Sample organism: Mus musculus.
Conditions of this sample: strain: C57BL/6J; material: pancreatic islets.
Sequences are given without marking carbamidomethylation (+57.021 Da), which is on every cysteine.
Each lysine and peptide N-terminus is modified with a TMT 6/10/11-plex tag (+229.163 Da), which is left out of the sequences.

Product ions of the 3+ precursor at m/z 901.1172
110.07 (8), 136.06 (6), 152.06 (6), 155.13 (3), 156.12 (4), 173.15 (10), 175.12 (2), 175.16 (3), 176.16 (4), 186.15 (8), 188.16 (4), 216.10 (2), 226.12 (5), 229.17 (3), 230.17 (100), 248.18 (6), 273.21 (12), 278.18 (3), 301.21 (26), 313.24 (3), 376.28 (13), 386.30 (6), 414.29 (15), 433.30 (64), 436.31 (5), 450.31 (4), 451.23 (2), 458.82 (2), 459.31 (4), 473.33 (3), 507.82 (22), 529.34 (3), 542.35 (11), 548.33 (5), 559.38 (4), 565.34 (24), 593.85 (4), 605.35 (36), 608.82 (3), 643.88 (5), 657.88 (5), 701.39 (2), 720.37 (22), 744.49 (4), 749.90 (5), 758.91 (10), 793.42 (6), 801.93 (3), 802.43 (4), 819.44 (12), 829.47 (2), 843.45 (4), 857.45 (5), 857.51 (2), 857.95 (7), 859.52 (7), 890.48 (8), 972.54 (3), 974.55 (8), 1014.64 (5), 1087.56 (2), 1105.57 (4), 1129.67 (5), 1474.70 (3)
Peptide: AIQKDDGQSDS[+79.9663]QAVDGDGK
Confidence: moderate, 70%
Other contenders: AIQKDDGQS[+79.9663]DSQAVDGDGK - very low, 25%
Source protein: Chromogranin-A (Chga, P26339)
Protein positions: 272-290
Neutral mass: 2700.330 Da
Assigned peaks, assuming the first:
- 216.10: internal QS
- 230.17: tag ion
- 273.21: a1+
- 301.21: b1+
- 376.28: y1+
- 386.30: a2+
- 414.29: b2+
- 433.30: y2+
- 450.31: b4++
- 507.82: b5++
- 542.35: b3+
- 548.33: y3+
- 565.34: b6++
- 593.85: b7++
- 605.35: y4+
- 657.88: b8++
- 701.39: b9++
- 720.37: y5+
- 749.90: b10-H2O++
- 758.91: b10++
- 793.42: b11-H3PO4++
- 819.44: y6+
- 857.45: b12-H3PO4++
- 857.95: b12-H3PO4++ iso1
- 890.48: y7+
- 1014.64: b5+
- 1087.56: y9-H3PO4+
- 1129.67: b6+
- 1474.70: y13-H3PO4+